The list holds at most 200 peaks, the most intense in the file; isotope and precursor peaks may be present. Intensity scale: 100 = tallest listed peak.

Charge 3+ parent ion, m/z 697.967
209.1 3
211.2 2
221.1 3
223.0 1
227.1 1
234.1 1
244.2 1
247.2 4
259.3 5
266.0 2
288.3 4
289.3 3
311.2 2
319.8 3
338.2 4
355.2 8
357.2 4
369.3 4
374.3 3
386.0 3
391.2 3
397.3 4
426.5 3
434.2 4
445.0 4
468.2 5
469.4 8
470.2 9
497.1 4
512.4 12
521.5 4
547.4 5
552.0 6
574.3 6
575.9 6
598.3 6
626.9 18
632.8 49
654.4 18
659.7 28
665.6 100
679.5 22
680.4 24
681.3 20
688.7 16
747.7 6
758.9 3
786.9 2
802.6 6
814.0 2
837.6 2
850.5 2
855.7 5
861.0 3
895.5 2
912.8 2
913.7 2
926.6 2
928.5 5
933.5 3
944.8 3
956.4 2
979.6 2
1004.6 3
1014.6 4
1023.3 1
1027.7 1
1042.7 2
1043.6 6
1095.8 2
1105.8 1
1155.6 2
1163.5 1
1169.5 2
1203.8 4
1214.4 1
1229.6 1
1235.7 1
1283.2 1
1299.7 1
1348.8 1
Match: KEYMDAC[Carbamidomethyl]GEASGQSFQQR
Estimated probability: 0.99
Calculated monoisotopic mass: 2090.8786 Da; Source protein: Zinc finger CCHC domain-containing protein 8 (Zcchc8, Q9CYA6)
Identified fragments: 397.3 -> y6^2, 665.6 -> y5

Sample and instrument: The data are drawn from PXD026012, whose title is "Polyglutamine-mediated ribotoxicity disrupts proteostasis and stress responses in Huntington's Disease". The study covers Homo sapiens and Mus musculus. Sample conditions: method: CID, ion trap MS/MS peak list (MaxQuant). Protein digestion was performed with trypsin. Fragments were measured at unit resolution, so match them within 0.5 m/z.